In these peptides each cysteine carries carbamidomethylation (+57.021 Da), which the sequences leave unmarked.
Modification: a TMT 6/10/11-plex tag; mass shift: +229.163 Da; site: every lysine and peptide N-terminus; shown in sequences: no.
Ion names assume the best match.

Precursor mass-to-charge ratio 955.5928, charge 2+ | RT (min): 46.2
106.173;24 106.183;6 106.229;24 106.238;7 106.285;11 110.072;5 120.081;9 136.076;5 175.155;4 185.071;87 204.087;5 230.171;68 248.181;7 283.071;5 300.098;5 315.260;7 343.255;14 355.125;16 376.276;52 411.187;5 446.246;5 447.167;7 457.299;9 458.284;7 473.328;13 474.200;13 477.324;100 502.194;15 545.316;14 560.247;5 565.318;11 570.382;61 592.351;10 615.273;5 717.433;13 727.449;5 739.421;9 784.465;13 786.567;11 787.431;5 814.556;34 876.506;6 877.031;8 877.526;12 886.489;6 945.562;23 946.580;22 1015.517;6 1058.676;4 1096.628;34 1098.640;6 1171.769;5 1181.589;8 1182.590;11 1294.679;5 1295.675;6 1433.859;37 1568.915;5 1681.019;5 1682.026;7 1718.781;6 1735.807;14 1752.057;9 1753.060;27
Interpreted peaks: 120.081: imm. F | 230.171: intact tag | 315.260: a1 | 343.255: b1 | 376.276: y1 | 457.299: b2 | 477.324: y2 | 592.351: y3 | 717.433: b8^2 | 727.449: y8^2 | 739.421: y4 | 784.465: y9^2 | 786.567: a3 | 814.556: b3 | 946.580: precursor-H2O^2 | 1058.676: b5 | 1096.628: y7 | 1171.769: b6 | 1433.859: b8
Putative IDs: {"LNKPFLFDTK": "99%"}
Calculated mass: 1909.1646 Da; Mass error: +3.4 ppm; Explained intensity: 46%; Bond coverage: 8 of 9; From protein: Calnexin (Canx, P35565); Location: 136-145; Species: Rattus norvegicus

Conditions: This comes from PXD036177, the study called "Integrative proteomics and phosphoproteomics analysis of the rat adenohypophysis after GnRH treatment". The sample was prepared from Rattus norvegicus. Conditions of this sample: material: adenohypophysis; multiplexed conditions: negative control and GnRH (gonadorelin) treated. The digest was prepared with trypsin. Instrument: Q Exactive HF, HCD.